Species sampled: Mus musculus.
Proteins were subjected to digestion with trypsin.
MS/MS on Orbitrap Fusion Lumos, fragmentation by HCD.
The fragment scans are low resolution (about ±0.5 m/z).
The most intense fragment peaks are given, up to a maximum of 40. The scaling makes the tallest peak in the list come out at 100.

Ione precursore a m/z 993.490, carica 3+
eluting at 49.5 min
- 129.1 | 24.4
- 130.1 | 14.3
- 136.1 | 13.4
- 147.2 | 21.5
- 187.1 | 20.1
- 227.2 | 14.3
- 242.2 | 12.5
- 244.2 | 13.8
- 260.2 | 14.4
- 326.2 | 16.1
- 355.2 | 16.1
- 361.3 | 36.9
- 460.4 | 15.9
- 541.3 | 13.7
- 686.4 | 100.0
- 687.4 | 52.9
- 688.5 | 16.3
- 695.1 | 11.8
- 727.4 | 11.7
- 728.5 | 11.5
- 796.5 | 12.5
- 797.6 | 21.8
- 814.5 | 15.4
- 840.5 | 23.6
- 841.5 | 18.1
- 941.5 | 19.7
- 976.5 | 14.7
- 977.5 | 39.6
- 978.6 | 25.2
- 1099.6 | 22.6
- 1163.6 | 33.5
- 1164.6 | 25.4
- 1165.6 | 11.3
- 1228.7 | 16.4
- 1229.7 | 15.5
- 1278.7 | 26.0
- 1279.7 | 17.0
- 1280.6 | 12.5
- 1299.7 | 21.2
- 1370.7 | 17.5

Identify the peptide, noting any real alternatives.
1. KILEENITSAEASGEQDGEYQPEVTLK | 0.99

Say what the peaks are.
y1-H2O at 129.1, imm Y at 136.1, y1 at 147.2, b2 at 242.2, y2 at 260.2, b3 or b6-H2O²⁺ at 355.2, y3 at 361.3, y4 at 460.4, y6 at 686.4, y6+i at 687.4, b6 at 727.4, y7-H2O at 796.5, y7 at 814.5, b7 at 840.5, b8 at 941.5, y8 at 977.5, y8+i at 978.6, b10 at 1099.6, y10 at 1163.6, y10+i at 1164.6, b11 at 1228.7, b11+i at 1229.7, y11 at 1278.7, y11+i at 1279.7, b12 at 1299.7

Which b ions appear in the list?
b2, b6, b7, b8, b10, b11 and b12.

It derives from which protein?
SRSF protein kinase 2 (Srpk2, O54781), residues 298 to 324.